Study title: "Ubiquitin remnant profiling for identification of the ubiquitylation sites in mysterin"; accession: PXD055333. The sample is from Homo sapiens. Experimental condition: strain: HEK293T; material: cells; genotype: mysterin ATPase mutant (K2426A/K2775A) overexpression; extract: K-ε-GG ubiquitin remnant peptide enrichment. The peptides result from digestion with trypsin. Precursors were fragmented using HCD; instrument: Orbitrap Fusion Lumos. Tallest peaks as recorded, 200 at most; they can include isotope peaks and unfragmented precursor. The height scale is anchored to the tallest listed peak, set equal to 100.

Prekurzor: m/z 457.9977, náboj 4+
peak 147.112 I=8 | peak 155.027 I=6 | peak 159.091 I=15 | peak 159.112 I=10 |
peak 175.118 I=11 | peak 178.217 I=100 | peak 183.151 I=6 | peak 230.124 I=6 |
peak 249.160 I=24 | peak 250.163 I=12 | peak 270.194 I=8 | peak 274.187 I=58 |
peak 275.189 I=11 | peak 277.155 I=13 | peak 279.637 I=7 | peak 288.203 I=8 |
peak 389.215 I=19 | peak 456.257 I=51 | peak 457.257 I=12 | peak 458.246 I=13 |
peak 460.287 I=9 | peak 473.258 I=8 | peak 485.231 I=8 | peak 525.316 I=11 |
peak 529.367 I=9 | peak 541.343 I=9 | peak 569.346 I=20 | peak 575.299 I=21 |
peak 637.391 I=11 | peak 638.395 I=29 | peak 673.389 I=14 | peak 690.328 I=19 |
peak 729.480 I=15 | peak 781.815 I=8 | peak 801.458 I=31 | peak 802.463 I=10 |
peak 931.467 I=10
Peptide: RLEGLSK[+114.0429]QLDWDVR [99%]
Mods: a diglycine remnant of ubiquitin on K7 | Elemental formula: C79H129N25O25 | Monoisotopic mass: 1827.9591 Da | Precursor error: +1.4 ppm | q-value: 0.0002 | Taxon: Homo sapiens | Measured neutral mass: 1827.962 Da | Residues whose order the peaks leave open: R1-L2, E3-G4, S6-K7, Q8-L9
What each peak is: [(159.091, "immonium W"), (175.118, "y1"), (270.194, "b2"), (274.187, "y2"), (275.189, "y2 isotope"), (279.637, "y4-NH3 2+"), (389.215, "y3"), (456.257, "b4"), (457.257, "b4 isotope"), (569.346, "b5"), (575.299, "y4"), (690.328, "y5"), (931.467, "y7")]